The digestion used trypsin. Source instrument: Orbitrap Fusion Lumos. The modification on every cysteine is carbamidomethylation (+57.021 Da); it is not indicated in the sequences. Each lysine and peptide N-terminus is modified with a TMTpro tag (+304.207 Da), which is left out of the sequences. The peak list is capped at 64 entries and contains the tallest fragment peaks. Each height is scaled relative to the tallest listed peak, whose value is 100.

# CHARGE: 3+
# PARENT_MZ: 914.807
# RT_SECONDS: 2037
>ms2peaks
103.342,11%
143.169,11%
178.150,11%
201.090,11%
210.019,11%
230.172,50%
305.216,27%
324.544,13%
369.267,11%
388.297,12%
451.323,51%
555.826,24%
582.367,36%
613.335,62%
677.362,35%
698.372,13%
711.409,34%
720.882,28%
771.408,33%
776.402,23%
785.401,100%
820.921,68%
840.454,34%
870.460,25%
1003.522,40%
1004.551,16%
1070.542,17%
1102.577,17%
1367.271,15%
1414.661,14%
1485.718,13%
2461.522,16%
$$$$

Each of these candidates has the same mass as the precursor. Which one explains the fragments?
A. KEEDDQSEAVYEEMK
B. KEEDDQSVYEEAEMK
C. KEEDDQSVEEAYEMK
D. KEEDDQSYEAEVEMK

It's A: KEEDDQSEAVYEEMK. Number of matched b and y ions: 14 for A, 8 for B, 8 for C and 8 for D.

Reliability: confident, 99%
Fragment assignments: b(8)++ = 785.401; b(9)++ = 820.921; b(5)++ = 613.335; y(1)+ = 451.323; y(5)+ = 1003.522; y(2)+ = 582.367; b(6)++ = 677.362; y(4)+ = 840.454; y(3)+ = 711.409; b(7)++ = 720.882; intact tag = 305.216; b(10)++ = 870.460; b(4)++ = 555.826; b(8)-H2O++ = 776.402; y(6)+ = 1102.577; b(1)++ = 369.267; EA internal = 201.090